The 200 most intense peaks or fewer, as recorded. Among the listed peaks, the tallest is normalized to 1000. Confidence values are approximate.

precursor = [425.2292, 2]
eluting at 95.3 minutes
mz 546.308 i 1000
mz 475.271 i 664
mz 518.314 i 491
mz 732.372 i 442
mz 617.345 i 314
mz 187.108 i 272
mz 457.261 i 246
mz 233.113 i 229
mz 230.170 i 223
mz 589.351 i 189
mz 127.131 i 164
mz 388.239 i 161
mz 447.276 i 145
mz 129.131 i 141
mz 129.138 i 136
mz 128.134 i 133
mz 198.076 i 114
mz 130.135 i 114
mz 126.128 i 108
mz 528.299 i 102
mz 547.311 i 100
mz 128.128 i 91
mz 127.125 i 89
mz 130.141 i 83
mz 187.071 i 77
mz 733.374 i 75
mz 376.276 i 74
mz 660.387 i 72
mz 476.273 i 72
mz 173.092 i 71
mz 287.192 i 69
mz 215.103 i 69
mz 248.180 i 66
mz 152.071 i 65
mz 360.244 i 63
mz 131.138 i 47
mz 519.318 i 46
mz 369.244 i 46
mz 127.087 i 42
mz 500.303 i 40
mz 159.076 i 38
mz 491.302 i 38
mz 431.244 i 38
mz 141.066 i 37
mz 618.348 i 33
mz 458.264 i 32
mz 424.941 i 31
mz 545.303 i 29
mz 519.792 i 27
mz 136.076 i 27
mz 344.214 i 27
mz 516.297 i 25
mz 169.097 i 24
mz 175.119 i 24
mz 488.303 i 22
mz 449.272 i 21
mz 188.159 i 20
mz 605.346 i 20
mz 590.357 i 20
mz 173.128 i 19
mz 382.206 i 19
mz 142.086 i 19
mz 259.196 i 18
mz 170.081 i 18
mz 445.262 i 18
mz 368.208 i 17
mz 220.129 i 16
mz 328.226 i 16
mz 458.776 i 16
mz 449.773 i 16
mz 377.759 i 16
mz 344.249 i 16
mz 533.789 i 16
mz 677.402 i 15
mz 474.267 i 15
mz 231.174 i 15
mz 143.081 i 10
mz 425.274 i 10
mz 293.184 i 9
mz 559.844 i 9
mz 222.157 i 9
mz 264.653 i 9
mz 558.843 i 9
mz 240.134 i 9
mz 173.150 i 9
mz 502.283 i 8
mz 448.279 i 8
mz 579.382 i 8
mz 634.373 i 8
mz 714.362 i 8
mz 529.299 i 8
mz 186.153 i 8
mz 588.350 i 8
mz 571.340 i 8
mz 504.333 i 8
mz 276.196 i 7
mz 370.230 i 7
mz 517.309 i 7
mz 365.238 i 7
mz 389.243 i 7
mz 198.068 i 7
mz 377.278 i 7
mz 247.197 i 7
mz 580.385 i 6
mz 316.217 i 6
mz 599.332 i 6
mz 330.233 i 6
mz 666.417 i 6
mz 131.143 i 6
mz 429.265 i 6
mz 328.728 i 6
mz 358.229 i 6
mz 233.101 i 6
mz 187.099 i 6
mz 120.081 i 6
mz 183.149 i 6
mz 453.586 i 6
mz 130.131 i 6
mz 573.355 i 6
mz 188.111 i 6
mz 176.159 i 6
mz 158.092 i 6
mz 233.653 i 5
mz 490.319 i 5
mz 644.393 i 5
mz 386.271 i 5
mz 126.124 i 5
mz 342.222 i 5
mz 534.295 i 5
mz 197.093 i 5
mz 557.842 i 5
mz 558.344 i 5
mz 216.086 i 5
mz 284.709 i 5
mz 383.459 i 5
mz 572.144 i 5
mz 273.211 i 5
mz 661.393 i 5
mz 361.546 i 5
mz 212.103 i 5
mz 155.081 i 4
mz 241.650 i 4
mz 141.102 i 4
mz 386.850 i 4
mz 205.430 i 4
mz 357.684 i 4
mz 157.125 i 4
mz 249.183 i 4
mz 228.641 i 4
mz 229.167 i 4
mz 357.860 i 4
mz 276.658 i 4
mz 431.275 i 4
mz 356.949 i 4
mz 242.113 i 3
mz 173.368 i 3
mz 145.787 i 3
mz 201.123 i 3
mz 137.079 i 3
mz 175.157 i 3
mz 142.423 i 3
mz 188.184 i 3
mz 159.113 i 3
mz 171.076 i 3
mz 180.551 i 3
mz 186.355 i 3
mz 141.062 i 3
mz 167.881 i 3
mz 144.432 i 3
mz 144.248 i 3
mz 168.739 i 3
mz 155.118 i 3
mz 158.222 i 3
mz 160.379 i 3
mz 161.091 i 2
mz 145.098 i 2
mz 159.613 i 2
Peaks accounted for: 233.11 [y2+ +DV]; 287.19 [b1+ +(+229.16)-G]; 388.24 [b2+ +T]; 475.27 [b3+ +S]; 546.31 [b4+ +A]; 617.35 [b5+ +A]; 732.37 [b6+ +D]; 215.10 [y2-H2O+]; 370.23 [b2-H2O+]; 457.26 [b3-H2O+]; 528.30 [b4-H2O+]; 599.33 [b5-H2O+]; 714.36 [b6-H2O+]; 259.20 [a1+]; 360.24 [a2+]; 447.28 [a3+]; 518.31 [a4+]; 589.35 [a5+]; 141.07 [internal SA-H2O]; 143.08 [internal AA]; 159.08 [internal SA]; 187.07 [internal AD]; 230.17 [intact tag]; 126.12 [reporter]; 126.13 [reporter]; 127.13 [reporter]; 127.13 [reporter]; 128.13 [reporter]; 128.13 [reporter]; 129.13 [reporter]; 129.14 [reporter]; 130.13 [reporter]; 130.14 [reporter]; 130.14 [reporter]; 131.14 [reporter]; 131.14 [reporter]; 231.17 [intact tag isotope]; 389.24 [b2+ isotope]; 448.28 [a3+ isotope]; 458.26 [b3-H2O+ isotope]; 476.27 [b3+ isotope]; 519.32 [a4+ isotope]; 529.30 [b4-H2O+ isotope]; 547.31 [b4+ isotope]; 590.36 [a5+ isotope]; 618.35 [b5+ isotope]; 733.37 [b6+ isotope]
Peptide call: (+229.16)-GTSAADV
Conf.: almost certain, 99%
Not ruled out: -
Formula: C32[13C]4H61N8[15N]O14 | Theoretical neutral mass: 848.4443 Da | Precursor error: -0.5 ppm | Share of listed intensity explained: 76% | Order taken from the database: none

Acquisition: Biological source: Homo sapiens. Protease used: trypsin. Acquired on Q Exactive with HCD.